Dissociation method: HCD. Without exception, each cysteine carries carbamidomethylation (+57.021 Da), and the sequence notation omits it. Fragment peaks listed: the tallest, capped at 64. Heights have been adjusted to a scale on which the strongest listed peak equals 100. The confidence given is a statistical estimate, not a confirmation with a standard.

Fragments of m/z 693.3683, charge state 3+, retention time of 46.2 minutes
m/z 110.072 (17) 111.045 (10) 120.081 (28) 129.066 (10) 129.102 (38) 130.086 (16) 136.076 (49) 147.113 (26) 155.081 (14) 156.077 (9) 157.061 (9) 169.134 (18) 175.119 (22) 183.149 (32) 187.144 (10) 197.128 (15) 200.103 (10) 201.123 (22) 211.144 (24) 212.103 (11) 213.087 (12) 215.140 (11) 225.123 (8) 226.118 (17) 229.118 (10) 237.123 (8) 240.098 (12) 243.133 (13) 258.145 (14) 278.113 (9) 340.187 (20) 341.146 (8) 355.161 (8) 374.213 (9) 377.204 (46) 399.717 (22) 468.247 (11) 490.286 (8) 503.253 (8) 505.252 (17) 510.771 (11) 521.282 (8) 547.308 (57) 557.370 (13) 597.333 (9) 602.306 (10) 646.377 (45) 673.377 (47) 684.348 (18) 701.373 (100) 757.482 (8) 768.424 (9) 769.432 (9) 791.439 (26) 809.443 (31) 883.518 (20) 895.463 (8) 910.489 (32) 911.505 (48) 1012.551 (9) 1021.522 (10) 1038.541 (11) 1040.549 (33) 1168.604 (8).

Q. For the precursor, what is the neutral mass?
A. 2077.083 Da, obtained as 3 × (m/z − 1.00728).

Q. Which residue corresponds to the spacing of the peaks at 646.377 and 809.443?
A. Spacing 163.066 -> tyrosine (Y), residue mass 163.063.

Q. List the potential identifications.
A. NSFRPVPLEQTYVGITEK
Assignment confidence: 99%

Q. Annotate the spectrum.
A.
ion	m/z
y1	147.11
y3	377.20
y4	490.29
y5	547.31
y6	646.38
y7	809.44
y8	910.49
y9	1038.54
b4	505.25
b5	602.31
b6	701.37
b7^2	399.72
b8	911.51
b9	1040.55
b10	1168.60
y1-H2O	129.10
y1-NH3	130.09
y2-H2O	258.15
y7-H2O	791.44
y9-NH3	1021.52
y9-H2O^2	510.77
b6-NH3	684.35
a6	673.38
a8	883.52
a9	1012.55
int. PV-CO	169.13
int. PL-CO	183.15
int. IT-CO	187.14
int. PV	197.13
int. PL	211.14
int. IT	215.14
int. LE-H2O	225.12
int. LE	243.13
int. PLE	340.19
int. PLEQ	468.25
imm. F	120.08
imm. Y	136.08

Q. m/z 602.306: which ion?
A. At m/z 602.306 the ion is b5, which denotes the first 5 residues (NSFRP), charge 1+.